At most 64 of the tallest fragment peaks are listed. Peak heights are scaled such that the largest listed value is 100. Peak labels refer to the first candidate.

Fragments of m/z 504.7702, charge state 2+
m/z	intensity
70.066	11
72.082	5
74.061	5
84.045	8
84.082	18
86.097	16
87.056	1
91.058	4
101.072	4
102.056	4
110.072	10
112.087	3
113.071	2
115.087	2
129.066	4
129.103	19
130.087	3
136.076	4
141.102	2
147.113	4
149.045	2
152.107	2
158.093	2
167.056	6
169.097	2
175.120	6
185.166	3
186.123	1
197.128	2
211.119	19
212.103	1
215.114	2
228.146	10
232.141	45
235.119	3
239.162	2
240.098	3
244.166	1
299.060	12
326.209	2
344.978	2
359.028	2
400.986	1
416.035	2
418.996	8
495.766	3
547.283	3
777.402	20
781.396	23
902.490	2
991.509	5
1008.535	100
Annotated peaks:
imm(P) 70.066
imm(L/I) 86.097
imm(H) 110.072
imm(R-NH3) 112.087
y1-NH3 158.093
y1 175.120
b2-NH3 211.119
y2-NH3 215.114
b2 228.146
y2 232.141
p-H2O²⁺ 495.766
y5 547.283
b7 777.402
y7 781.396
p 1008.535
Match: ARPHSIDGR
Conf.: very likely
Mods: none
Molecular formula: C41H69N17O13
Bond coverage: 4 of 8
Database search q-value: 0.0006
Source protein: Heterogeneous nuclear ribonucleoproteins A2/B1 (Hnrnpa2b1, O88569)
Protein positions: 81-89
Measured neutral mass: 1007.526 Da
Cleavage: one end was not made by the enzyme
Order not fixed by the main ion series: A1-R2, P3-H4, S5-D7

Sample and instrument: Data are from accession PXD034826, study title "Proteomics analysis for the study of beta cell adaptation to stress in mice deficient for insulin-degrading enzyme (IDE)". The sample derives from Mus musculus. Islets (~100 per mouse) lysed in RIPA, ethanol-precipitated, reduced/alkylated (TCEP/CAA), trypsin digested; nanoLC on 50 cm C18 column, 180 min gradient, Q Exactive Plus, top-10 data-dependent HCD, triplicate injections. Recorded for this sample: strain: NOD; material: pancreatic islets. Proteins were digested with trypsin. Charge deconvolution was applied to those fragments whose charge was readable.